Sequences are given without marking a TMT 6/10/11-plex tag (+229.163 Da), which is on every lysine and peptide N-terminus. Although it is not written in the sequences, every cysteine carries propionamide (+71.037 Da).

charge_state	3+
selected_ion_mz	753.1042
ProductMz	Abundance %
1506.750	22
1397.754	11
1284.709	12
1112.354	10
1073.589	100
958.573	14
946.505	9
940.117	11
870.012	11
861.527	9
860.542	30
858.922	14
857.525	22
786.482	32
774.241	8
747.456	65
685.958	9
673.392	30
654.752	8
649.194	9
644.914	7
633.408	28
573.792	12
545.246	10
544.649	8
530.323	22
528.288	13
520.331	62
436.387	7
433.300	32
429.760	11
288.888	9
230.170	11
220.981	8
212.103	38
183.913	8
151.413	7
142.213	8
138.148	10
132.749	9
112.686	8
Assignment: CVVALATDPNILNLSGK
Estimated confidence: 0.99
Theoretical neutral mass: 2256.2917 Da | Share of listed intensity explained: 62% | Cleavages seen: 10 of 16 | Protein: Dehydrogenase/reductase SDR family member 1 (Dhrs1, Q99L04) | Residues: 235-251 | Taxon: Mus musculus | Order not shown by the fragments: C1-A4, P9-I11, G16-K17
Assigned peaks:
mz,ion
212.103,int PN
230.170,intact tag
433.300,y2
520.331,y3
633.408,y4
673.392,b4
747.456,y5
786.482,b5
857.525,b6
860.542,y6
958.573,b7
1073.589,b8
1397.754,b11

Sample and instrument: The material is from Mus musculus. The sample: material: brain myelin; mixed conditions: wild type and FA2H knockout at 6, 13 and 17 months. The sample was digested using trypsin. The measurements were made on LTQ Orbitrap Velos. Note that fragments of known charge are reported as if singly charged.